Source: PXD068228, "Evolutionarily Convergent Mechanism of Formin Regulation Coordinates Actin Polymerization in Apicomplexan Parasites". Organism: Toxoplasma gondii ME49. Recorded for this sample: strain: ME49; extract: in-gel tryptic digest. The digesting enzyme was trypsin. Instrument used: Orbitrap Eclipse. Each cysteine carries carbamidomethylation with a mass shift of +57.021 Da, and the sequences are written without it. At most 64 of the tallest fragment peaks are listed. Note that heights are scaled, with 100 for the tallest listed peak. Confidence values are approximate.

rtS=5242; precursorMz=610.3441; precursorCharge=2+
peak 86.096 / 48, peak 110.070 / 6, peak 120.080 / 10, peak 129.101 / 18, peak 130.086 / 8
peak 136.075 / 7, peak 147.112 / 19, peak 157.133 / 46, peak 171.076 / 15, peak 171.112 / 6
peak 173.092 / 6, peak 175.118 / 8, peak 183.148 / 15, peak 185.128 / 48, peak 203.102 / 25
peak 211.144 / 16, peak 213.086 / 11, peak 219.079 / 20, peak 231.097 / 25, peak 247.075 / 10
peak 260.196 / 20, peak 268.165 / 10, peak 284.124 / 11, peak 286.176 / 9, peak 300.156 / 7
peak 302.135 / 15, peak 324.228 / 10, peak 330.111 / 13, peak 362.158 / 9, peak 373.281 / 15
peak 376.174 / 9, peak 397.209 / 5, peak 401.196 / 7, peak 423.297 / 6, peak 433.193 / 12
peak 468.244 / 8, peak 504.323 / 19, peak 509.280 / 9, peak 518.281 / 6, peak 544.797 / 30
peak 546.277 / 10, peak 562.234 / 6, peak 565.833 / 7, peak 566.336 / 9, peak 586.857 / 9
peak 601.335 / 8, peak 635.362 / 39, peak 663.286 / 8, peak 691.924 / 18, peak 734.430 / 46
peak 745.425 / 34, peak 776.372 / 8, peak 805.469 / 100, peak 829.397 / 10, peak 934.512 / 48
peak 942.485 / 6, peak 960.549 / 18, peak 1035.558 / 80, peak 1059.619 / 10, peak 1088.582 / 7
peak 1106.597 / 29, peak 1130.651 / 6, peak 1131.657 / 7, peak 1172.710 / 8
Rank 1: LATEAVMMILK
Assignment confidence: confident
PTMs: none; Formula: C54H98N12O15S2; Calculated monoisotopic mass: 1218.6716 Da; Share of listed intensity explained: 73%; Cleavages seen: 10 of 10; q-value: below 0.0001; Protein: T-complex protein 1 subunit delta (TGME49_272910, A0A125YUI8); Taxon: Toxoplasma gondii; Measured neutral mass: 1218.674 Da; Order not fixed by the main ion series: none
Identified fragments:
- 86.096: imm L/I
- 129.101: y1-H2O
- 130.086: y1-NH3
- 147.112: y1
- 157.133: a2
- 171.112: int AV
- 173.092: int AT
- 185.128: b2
- 203.102: int TE-CO
- 213.086: int TE-H2O
- 231.097: int TE
- 260.196: y2
- 268.165: b3-H2O
- 284.124: int ATE-H2O
- 286.176: b3
- 300.156: int EAV
- 302.135: int ATE
- 362.158: int VMM
- 373.281: y3
- 376.174: int MMI
- 397.209: b4-H2O
- 433.193: int AVMM
- 468.244: b5-H2O
- 504.323: y4
- 509.280: y9-H2O++
- 518.281: y9++
- 544.797: y10-H2O++
- 601.335: precursor-H2O++
- 635.362: y5
- 734.430: y6
- 805.469: y7
- 829.397: b8-H2O
- 934.512: y8
- 942.485: b9-H2O
- 1035.558: y9
- 1088.582: y10-H2O
- 1106.597: y10